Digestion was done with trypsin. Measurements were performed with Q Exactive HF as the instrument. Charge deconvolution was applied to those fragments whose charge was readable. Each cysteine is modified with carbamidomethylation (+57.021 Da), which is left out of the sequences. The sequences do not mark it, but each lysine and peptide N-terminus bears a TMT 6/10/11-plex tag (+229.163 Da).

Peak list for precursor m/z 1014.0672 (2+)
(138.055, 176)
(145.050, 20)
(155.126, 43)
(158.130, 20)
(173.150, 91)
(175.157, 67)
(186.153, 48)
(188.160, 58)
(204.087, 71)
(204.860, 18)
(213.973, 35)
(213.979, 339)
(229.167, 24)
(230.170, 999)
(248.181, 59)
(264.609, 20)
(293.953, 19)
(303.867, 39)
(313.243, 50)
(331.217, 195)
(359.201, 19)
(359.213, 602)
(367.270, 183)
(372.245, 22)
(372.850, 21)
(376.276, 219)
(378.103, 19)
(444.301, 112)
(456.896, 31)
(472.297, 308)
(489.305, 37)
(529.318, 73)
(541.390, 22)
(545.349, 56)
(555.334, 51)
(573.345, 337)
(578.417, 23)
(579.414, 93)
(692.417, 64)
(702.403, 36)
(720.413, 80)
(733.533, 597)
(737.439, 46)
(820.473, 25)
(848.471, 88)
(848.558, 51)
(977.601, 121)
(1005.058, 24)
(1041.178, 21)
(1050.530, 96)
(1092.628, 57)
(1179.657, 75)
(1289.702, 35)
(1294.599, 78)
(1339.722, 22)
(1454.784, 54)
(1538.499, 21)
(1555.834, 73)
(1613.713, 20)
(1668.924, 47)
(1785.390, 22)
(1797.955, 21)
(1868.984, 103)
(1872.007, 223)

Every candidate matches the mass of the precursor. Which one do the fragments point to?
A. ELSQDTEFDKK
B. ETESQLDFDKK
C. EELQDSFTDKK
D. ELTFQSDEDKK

Answer: D (ELTFQSDEDKK). Match counts for b and y ions: 8 for A, 6 for B, 6 for C and 16 for D.

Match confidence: 0.99
Peak assignments: 230.170: cleaved tag, 359.213: b1, 733.533: y2, 573.345: b3, 472.297: b2, 376.276: y1, 331.217: a1, 977.601: y4, 444.301: a2, 1050.530: b7, 848.471: b5, 720.413: b4, 1294.599: b9, 1179.657: y6, 1555.834: y9, 692.417: a4, 1092.628: y5, 545.349: a3, 1454.784: y8, 848.558: y3, 555.334: b3-18, 1668.924: y10, 702.403: b4-18, 1289.702: y7-18, 820.473: a5, 1005.058: p-18(2+)